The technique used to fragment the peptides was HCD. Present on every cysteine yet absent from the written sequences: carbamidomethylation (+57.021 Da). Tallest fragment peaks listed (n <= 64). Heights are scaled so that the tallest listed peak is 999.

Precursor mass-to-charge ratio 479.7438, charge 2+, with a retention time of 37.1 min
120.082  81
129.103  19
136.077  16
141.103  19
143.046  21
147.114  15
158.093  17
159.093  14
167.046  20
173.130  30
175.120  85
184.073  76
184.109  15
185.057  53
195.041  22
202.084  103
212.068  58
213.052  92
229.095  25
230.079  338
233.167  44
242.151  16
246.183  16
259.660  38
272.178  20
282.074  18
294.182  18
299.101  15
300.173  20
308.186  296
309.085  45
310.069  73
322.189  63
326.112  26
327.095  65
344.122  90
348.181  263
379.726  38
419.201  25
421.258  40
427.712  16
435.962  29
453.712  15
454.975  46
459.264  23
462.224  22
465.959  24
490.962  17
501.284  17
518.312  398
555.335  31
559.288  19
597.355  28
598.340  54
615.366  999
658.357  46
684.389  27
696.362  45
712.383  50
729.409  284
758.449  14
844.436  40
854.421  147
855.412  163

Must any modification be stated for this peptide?
Negative.

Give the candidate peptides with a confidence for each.
NDNPPVFR (99%)

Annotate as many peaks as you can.
120.082	F immonium
158.093	y1-NH3+
175.120	y1+
202.084	a2+
212.068	b2-H2O+
213.052	b2-NH3+
230.079	b2+
259.660	y4++
294.182	int. PPV
308.186	y5++
322.189	y2+
326.112	b3-H2O+
327.095	b3-NH3+
344.122	b3+
421.258	y3+
501.284	y4-NH3+
518.312	y4+
598.340	y5-NH3+
615.366	y5+
712.383	y6-NH3+
729.409	y6+
844.436	y7+

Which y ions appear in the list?
y1, y2, y3, y4, y5, y6 and y7.